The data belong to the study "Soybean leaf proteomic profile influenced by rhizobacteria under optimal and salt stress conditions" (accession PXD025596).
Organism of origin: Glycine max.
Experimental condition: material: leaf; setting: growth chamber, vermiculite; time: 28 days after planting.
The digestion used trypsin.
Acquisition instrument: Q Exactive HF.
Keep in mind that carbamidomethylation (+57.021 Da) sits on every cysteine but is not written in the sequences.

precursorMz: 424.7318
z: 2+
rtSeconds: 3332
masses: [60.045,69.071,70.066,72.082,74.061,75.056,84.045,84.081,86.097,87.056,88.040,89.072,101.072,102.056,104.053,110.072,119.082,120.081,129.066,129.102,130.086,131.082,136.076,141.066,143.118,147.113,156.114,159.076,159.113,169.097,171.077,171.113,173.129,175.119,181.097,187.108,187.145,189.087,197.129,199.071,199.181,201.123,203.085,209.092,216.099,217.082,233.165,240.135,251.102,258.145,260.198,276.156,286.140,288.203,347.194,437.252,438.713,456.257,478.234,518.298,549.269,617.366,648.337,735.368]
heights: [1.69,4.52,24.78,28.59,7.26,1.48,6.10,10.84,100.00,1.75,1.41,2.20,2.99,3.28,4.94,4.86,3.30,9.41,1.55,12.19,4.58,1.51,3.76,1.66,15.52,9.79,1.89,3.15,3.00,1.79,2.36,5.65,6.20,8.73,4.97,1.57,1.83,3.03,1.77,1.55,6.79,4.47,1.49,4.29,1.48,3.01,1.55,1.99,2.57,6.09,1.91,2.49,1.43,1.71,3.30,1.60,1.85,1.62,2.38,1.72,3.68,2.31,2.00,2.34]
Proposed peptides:
- ISVAMAEK [very strong]
Modified residues: none | Elemental formula: C36H65N9O12S | Bond coverage: 7 of 7 | Neutral mass: 847.449 Da | Residues the ladder does not order: none
Assignments:
86.097,immonium L/I
72.082,immonium V
143.118,int(VA-CO)
129.102,y1-H2O
84.081,immonium K-NH3
147.113,y1
173.129,a2
84.045,immonium E-H2O
258.145,y2-H2O
171.113,int(VA)
104.053,immonium M
130.086,y1-NH3
201.123,b2
549.269,y5
347.194,y3
102.056,immonium E
159.113,int(SV-CO)
276.156,y2
478.234,y4
735.368,y7
648.337,y6
169.097,int(SV-H2O)
60.045,immonium S
187.108,int(SV)
203.085,int(AM)